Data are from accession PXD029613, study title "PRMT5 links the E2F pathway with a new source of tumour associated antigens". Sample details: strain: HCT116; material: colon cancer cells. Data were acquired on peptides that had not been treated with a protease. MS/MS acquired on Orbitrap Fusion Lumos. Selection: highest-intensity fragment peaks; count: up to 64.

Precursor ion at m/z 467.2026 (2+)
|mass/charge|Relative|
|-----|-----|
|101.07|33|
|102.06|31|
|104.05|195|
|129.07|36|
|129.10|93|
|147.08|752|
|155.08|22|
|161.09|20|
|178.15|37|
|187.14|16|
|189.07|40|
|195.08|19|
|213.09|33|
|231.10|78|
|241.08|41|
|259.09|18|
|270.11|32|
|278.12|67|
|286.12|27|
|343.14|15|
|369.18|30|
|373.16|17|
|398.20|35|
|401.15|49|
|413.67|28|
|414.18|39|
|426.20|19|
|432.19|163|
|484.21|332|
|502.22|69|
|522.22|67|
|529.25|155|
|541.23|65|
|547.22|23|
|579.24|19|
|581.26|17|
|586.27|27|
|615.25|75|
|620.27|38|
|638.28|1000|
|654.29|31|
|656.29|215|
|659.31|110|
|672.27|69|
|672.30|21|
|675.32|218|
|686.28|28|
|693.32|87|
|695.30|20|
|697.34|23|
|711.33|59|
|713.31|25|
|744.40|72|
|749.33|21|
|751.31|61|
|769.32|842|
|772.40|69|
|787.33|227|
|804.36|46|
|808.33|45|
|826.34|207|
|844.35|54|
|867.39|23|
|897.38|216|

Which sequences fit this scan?
EEKDPGMGA
Estimated confidence: 99%
Could also be: none close

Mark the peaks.
147.08 [y2] | 278.12 [y3] | 432.19 [y5] | 547.22 [y6] | 675.32 [y7] | 804.36 [y8] | 259.09 [b2] | 502.22 [b4] | 656.29 [b6] | 787.33 [b7] | 844.35 [b8] | 129.07 [y2-H2O] | 241.08 [b2-H2O] | 369.18 [b3-H2O] | 484.21 [b4-H2O] | 581.26 [b5-H2O] | 638.28 [b6-H2O] | 769.32 [b7-H2O] | 826.34 [b8-H2O] | 413.67 [b8-H2O++] | 102.06 [a1] | 231.10 [a2] | 155.08 [internal-PG] | 189.07 [internal-GM] | 213.09 [internal-DP] | 270.11 [internal-DPG] | 286.12 [internal-PGM] | 343.14 [internal-PGMG] | 398.20 [internal-KDPG] | 401.15 [internal-DPGM] | 104.05 [imm. M]